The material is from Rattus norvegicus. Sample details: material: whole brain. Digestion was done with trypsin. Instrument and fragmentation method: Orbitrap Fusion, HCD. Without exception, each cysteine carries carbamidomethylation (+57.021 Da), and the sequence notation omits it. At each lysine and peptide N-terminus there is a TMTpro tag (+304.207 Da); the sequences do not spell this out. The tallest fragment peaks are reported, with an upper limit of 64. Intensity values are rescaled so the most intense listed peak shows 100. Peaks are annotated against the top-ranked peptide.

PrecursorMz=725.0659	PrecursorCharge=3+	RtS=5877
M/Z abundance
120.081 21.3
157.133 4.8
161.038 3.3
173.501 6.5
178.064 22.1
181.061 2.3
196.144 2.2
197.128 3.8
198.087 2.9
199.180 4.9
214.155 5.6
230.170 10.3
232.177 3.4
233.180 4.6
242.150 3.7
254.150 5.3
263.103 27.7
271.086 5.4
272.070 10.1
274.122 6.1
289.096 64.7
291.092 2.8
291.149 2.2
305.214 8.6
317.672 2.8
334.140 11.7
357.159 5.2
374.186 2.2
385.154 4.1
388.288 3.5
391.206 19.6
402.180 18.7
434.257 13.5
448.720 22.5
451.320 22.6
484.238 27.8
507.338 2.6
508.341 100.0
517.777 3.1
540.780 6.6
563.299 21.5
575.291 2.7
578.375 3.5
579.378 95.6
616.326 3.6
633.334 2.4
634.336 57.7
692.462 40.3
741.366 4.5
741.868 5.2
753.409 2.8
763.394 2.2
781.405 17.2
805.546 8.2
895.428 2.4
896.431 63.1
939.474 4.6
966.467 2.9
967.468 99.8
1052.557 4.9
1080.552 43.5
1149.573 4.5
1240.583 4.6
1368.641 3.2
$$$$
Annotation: y1+ +K 451.320, y2+ +G 508.341, y3+ +A 579.378, y4+ +I 692.462, y5+ +L 805.546, b1+ +E 434.257, b2+ +E 563.299, b3+ +A 634.336, b4+ +F 781.405, b5+ +D 896.431, b6+ +A 967.468, b7+ +I 1080.552, b8+ +C 1240.583, b9+ +Q 1368.641, b3-H2O+ 616.326, b4-H2O+ 763.394, a4+ 753.409, a6+ 939.474, a7+ 1052.557, int. QL-CO 214.155, int. QL 242.150, int. FD 263.103, int. IC 274.122, int. CQ 289.096, int. AFD 334.140, int. ICQ 402.180, imm. F 120.081, tag ion 305.214
Top candidate: EEAFDAICQLIAGK
Reliability: 0.99
Monoisotopic mass: 2172.1746 Da
Matched intensity: 78%
Source protein: Tubulin polymerization-promoting protein family member 3 (Tppp3, Q5PPN5)
Position in protein: 93-106
Taxon: Rattus norvegicus
Neutral mass: 2172.176 Da
Order taken from the database: none